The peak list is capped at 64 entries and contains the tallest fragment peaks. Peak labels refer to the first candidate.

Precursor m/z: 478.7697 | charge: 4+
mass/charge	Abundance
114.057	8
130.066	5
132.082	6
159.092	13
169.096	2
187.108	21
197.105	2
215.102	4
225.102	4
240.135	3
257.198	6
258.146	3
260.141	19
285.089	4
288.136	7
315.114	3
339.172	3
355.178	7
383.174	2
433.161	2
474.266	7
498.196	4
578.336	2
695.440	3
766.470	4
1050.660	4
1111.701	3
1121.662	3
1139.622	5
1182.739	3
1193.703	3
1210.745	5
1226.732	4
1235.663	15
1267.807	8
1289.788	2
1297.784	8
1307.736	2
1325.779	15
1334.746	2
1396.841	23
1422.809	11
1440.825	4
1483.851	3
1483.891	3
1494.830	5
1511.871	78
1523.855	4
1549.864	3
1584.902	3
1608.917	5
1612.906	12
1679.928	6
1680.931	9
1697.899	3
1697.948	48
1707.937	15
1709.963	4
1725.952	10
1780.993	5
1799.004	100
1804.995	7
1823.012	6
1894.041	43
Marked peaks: 187.108 -> y2; 258.146 -> y3; 1267.807 -> y12; 1396.841 -> y13; 1511.871 -> y14; 1697.948 -> y15; 1799.004 -> y16; 114.057 -> b1; 215.102 -> b2; 1725.952 -> b15; 1823.012 -> b16; 169.096 -> y2-H2O; 240.135 -> y3-H2O; 1050.660 -> y10-H2O; 1494.830 -> y14-NH3; 1679.928 -> y15-H2O; 1680.931 -> y15-NH3; 1780.993 -> y16-H2O; 383.174 -> b3-H2O; 498.196 -> b4-H2O; 1707.937 -> b15-H2O; 1804.995 -> b16-H2O; 474.266 -> precursor-H2O++++; 260.141 -> int TW-CO; 288.136 -> int TW; 159.092 -> imm W
Suggested sequence: [Acetyl]-ATWDEKAVTRRAKVAPA
Confidence: 90%
Competing matches: nothing close
Elemental formula: C84H138N26O25 | Calculated monoisotopic mass: 1911.0326 Da | Mass error: +8.9 ppm | Explained intensity: 66% | Backbone bonds with an ion: 8 of 16 | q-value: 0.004 | Neutral mass: 1911.050 Da

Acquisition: The sample was prepared from Homo sapiens. HLA-DQ-bound peptides were purified with an HLA-DQ-specific antibody from 16 HLA-homozygous B lymphoblastoid cell lines covering 14 frequent HLA-DQ molecules. The data were used to train and evaluate a peptide presentation predictor and to test whether trans-only HLA-DQ alpha/beta variants contribute to the HLA-DQ immunopeptidome. Each cell line's eluate was fractionated by reversed-phase HPLC, and each fraction was run separately. Sample details: run type: fraction series; strain: IHW09090; material: HLA-homozygous B lymphoblastoid cells; medium: RPMI with 15% fetal bovine serum and sodium pyruvate; extract: HLA-DQ-bound peptides (SPVL3 antibody affinity eluate); fraction: RP-HPLC fraction 18. A protease was not used on the sample before the peptides were measured. Mass spectrometer: TripleTOF 5600.